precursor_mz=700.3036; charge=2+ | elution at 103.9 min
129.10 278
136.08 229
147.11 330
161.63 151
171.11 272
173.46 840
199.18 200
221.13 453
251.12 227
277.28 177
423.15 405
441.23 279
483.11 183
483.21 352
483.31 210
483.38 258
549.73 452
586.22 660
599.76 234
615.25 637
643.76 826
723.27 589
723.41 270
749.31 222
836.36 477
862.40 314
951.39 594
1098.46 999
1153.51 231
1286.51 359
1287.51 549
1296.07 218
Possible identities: {"LGMFDLHYC[Carboxymethyl]DK": 0.99}
Modifications: carboxymethylation on C9
Theoretical neutral mass: 1398.5948 Da
Precursor error: -1.5 ppm
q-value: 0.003
Protein match: Alpha-1-antiproteinase (SERPINA1, P34955)
Precursor neutral mass: 1398.593 Da
Residues whose order the peaks leave open: C9-D10
Fragment annotation: 1098.46: y8; 643.76: y10^2; 586.22: y4; 615.25: y9^2; 951.39: y7; 723.27: y5; 1287.51: y10 M+1; 836.36: y6; 549.73: y8^2; 423.15: y3; 1286.51: y10; 147.11: y1; 129.10: y1-18; 171.11: b2; 136.08: Y immonium

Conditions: Sample from Mus musculus. Protein cleavage by trypsin. MS instrument: Orbitrap Fusion.